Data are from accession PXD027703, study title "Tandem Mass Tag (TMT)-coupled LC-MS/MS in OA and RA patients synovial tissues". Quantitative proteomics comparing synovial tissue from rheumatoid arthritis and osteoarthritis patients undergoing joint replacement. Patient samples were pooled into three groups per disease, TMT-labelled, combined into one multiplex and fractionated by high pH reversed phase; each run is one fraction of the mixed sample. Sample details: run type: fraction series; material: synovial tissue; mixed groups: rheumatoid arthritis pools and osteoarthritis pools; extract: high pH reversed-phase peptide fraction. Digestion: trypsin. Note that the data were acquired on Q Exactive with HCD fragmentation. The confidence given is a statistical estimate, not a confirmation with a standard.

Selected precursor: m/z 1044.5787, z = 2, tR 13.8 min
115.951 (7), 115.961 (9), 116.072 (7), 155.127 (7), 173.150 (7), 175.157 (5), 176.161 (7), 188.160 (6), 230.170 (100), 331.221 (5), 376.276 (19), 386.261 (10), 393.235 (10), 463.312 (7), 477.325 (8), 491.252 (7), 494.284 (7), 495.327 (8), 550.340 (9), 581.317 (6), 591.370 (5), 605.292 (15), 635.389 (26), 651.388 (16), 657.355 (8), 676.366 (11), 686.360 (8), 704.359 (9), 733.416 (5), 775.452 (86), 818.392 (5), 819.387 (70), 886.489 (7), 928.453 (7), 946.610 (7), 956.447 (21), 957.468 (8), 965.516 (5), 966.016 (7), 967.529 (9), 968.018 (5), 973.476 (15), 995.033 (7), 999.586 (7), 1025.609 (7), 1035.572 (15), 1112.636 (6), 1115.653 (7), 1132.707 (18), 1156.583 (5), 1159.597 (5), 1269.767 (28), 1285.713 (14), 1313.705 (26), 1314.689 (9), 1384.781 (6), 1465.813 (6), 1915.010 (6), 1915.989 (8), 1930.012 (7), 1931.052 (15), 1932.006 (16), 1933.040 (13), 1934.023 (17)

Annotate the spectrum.
tag ion 230.170
b1 331.221
y1 376.276
y2 477.325
b2 491.252
internal HK(+229.16) 495.327
y3 591.370
b3 605.292
y7^2 635.389
b7^2 657.355
a4 676.366
b4 704.359
y5 775.452
b5 819.387
a6 928.453
b6 956.447
precursor-H2O^2 1035.572
y6 1132.707
y7 1269.767
a7 1285.713
b7 1313.705

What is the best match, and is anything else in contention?
#1 (+229.16)-TC(+57.02)NVDHK(+229.16)PSNTK(+229.16)	0.99

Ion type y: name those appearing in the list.
y1, y2, y3, y5, y6 and y7.

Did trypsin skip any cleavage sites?
There are none.

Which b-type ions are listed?
b1, b2, b3, b4, b5, b6 and b7.